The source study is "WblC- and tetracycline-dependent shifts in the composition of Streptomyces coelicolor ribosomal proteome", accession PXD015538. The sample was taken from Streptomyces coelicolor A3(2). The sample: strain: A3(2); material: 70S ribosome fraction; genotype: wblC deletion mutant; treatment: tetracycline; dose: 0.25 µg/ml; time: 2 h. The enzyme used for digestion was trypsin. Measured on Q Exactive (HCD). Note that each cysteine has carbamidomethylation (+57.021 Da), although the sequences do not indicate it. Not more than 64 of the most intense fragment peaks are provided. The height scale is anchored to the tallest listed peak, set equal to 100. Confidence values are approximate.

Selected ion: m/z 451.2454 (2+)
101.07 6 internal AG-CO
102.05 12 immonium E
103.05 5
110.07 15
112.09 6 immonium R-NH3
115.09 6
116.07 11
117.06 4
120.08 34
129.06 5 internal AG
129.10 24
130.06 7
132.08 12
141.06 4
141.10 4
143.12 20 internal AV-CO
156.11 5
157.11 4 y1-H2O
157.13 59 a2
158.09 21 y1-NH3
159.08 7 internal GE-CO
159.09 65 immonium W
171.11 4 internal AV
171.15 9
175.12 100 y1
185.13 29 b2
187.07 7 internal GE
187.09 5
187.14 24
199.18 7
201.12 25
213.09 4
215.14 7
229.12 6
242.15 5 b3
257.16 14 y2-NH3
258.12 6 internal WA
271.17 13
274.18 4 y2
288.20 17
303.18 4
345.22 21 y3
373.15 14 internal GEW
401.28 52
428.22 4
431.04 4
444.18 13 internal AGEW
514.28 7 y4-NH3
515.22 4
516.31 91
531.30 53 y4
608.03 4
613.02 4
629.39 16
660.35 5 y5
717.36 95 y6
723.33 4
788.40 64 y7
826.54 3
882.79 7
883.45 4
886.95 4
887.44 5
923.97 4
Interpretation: LAGEWAVR [99%]
Modifications: none
Calculated monoisotopic mass: 900.4818 Da
Error: -6.1 ppm
Explained intensity: 58%
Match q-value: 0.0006
From protein: Hydrogenase (SCO1073, Q9K426)
Residues: 305-312
Protein's organism: Streptomyces coelicolor